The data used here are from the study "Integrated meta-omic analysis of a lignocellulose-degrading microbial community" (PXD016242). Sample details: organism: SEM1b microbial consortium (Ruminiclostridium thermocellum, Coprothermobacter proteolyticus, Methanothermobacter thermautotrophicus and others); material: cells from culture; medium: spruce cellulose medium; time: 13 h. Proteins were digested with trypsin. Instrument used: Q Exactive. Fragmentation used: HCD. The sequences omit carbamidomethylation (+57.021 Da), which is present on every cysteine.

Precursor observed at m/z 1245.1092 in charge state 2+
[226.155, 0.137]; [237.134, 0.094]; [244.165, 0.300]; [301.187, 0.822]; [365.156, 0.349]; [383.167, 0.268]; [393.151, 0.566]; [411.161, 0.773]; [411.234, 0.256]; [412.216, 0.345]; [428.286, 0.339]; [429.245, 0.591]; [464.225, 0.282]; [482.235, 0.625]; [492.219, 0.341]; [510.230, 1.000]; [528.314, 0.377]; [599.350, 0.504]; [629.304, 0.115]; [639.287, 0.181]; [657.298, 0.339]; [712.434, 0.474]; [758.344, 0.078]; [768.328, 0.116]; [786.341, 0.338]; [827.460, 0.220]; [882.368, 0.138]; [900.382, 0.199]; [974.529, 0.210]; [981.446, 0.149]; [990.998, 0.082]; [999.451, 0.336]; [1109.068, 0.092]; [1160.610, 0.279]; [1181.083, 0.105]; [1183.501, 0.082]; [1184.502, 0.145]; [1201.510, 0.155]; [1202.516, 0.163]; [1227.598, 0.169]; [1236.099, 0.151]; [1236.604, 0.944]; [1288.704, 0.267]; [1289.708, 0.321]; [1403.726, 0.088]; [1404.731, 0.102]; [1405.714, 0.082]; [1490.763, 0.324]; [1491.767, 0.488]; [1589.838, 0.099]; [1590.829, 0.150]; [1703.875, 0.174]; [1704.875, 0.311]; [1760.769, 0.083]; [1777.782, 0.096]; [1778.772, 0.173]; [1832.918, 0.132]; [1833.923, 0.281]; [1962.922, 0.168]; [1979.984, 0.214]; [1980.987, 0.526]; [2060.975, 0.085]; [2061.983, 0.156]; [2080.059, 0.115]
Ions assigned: {"y(2)": 244.165, "y(3)": 301.187, "y(4)": 429.245, "y(5)": 528.314, "y(6)": 599.350, "y(7)": 712.434, "y(8)": 827.460, "y(9)": 974.529, "y(10)": 1160.610, "y(11)": 1288.704, "y(12)": 1403.726, "y(13)": 1490.763, "y(14)": 1589.838, "y(15)": 1703.875, "y(16)": 1832.918, "y(17)": 1979.984, "b(4)": 411.161, "b(5)": 510.230, "b(6)": 657.298, "b(7)": 786.341, "b(8)": 900.382, "b(9)": 999.451, "b(11)": 1201.510, "b(13)^2+": 758.344, "b(15)": 1777.782, "b(17)^2+": 981.446, "b(18)": 2060.975, "y(2)-H2O": 226.155, "y(4)-H2O": 411.234, "y(4)-NH3": 412.216, "b(4)-H2O": 393.151, "b(5)-H2O": 492.219, "b(6)-H2O": 639.287, "b(7)-H2O": 768.328, "b(8)-H2O": 882.368, "b(11)-H2O": 1183.501, "a(4)": 383.167, "a(5)": 482.235, "a(6)": 629.304, "precursor-H2O^2+": 1236.099, "precursor-NH3^2+": 1236.604, "int HV": 237.134, "b(11) M+1": 1202.516, "y(11) M+1": 1289.708, "y(12) M+1": 1404.731, "y(13) M+1": 1491.767, "y(14) M+1": 1590.829, "y(15) M+1": 1704.875, "b(15) M+1": 1778.772, "y(16) M+1": 1833.923, "b(18) M+1": 2061.983}
Best candidate: EGSHVFENVSDKWFDIAVQGPK
Reliability: 0.99
Runners-up: -
Molecular formula: C113H165N29O35; Precursor mass error: +0.6 ppm; Bond coverage: 17 of 21; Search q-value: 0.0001; Protein: Aminomethyltransferase (gcvT, B5Y9D5); Residues: 130-151; Measured neutral mass: 2488.204 Da; Order not fixed by the main ion series: E1-H4, P21-K22